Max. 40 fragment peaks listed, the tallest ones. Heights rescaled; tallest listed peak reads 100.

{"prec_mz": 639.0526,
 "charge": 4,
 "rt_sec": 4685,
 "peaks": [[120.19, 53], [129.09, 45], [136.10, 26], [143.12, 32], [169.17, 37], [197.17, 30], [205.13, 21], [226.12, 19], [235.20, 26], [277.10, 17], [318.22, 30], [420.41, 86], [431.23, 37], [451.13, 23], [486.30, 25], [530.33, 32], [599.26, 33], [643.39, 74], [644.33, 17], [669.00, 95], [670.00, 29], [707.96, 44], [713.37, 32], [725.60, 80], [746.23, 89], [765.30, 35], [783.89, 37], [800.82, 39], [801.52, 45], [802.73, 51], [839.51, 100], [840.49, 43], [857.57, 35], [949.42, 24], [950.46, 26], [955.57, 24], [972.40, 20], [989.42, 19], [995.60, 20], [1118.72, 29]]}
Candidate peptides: no peptide assigned

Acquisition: Cleavage enzyme: trypsin. MS instrument: Orbitrap Fusion | fragmentation: HCD. MS2 resolution: low (0.5 m/z tolerance).